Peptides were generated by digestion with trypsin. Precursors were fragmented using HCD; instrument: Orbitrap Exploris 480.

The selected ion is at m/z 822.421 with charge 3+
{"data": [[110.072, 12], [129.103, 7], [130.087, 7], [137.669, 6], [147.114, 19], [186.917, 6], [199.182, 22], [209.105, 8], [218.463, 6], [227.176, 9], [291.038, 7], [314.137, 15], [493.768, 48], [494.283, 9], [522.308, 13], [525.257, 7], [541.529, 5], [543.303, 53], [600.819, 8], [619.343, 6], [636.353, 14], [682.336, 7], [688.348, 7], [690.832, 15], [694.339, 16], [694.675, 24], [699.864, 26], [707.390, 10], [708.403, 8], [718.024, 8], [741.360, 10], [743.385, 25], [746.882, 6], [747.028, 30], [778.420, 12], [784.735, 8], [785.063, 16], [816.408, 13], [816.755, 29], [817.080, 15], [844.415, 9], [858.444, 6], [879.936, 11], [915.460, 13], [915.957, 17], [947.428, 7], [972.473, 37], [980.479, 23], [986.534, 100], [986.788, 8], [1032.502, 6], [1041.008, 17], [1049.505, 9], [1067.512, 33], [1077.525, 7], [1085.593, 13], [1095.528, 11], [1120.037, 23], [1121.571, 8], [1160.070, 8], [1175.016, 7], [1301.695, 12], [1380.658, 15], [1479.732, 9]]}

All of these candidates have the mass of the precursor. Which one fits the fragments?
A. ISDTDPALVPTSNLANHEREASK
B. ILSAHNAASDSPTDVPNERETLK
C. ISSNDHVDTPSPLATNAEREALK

B, peptide ILSAHNAASDSPTDVPNERETLK.

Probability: 99%
Peak annotations:
m/z 110.072: H immonium
m/z 129.103: y1-H2O
m/z 130.087: y1-NH3
m/z 147.114: y1
m/z 199.182: a2
m/z 209.105: internal AH
m/z 227.176: b2
m/z 314.137: internal PTD
m/z 493.768: y8 2+
m/z 522.308: b5
m/z 525.257: b11-H2O 2+
m/z 543.303: y9 2+
m/z 600.819: y10 2+
m/z 636.353: b6
m/z 690.832: b14 2+
m/z 699.864: y12 2+
m/z 707.390: b7
m/z 743.385: y13 2+
m/z 747.028: y21 3+
m/z 778.420: b8
m/z 816.408: p-H2O 3+
m/z 816.755: p-NH3 3+
m/z 844.415: y15 2+
m/z 879.936: y16 2+
m/z 915.460: y17 2+
m/z 915.957: y17 2+ 13C
m/z 972.473: y18 2+
m/z 980.479: b10
m/z 986.534: y8
m/z 1032.502: y19-NH3 2+
m/z 1041.008: y19 2+
m/z 1049.505: b11-H2O
m/z 1067.512: b11
m/z 1085.593: y9
m/z 1120.037: y21 2+
m/z 1160.070: b22 2+
m/z 1301.695: y11
m/z 1380.658: b14
m/z 1479.732: b15